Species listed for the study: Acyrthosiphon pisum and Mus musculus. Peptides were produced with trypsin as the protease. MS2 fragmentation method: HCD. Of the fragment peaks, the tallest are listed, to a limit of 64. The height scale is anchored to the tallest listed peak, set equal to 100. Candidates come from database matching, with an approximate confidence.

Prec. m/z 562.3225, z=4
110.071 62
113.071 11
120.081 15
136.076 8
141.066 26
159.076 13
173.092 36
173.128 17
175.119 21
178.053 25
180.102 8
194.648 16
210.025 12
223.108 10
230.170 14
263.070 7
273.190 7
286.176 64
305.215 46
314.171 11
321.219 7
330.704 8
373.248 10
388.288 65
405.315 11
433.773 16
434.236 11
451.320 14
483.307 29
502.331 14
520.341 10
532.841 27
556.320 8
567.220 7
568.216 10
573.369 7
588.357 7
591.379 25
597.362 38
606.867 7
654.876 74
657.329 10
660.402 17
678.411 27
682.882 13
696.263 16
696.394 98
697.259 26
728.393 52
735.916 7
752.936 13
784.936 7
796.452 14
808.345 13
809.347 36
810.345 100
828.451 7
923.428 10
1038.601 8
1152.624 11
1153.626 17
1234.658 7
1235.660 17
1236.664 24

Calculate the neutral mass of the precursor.
2245.261 Da, found by subtracting 1.00728 from the m/z and multiplying the difference by 4.

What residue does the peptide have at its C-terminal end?
R (arginine).

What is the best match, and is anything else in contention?
- GTK[+304.2071]SLM[+15.9949]DEVVK[+304.2071]ATSR - high, 99%

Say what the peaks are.
b2-H2O at 141.066 | b2 at 159.076 | y1 at 175.119 | whole tag at 305.215 | b4-H2O^2+ at 330.704 | y5^2+ at 433.773 | y4 at 434.236 | y6^2+ at 483.307 | y7^2+ at 532.841 | b3-H2O at 573.369 | y8-H2O^2+ at 588.357 | b3 at 591.379 | y8^2+ at 597.362 | y9^2+ at 654.876 | b4-H2O at 660.402 | b4 at 678.411 | y10-CH4SO^2+ at 696.394 | y10^2+ at 728.393 | y11-CH4SO^2+ at 752.936 | y11^2+ at 784.936 | y12-CH4SO^2+ at 796.452 | y12^2+ at 828.451

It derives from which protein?
Phosphoglycerate kinase 1 (Pgk1, P09411, Mus musculus), residues 351 to 365.

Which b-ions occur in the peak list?
b2, b3 and b4.

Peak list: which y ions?
y1, y4, y5, y6, y7, y8, y9, y10, y11 and y12.

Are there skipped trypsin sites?
Cleavage did not occur after K3 and K11; the total is 2.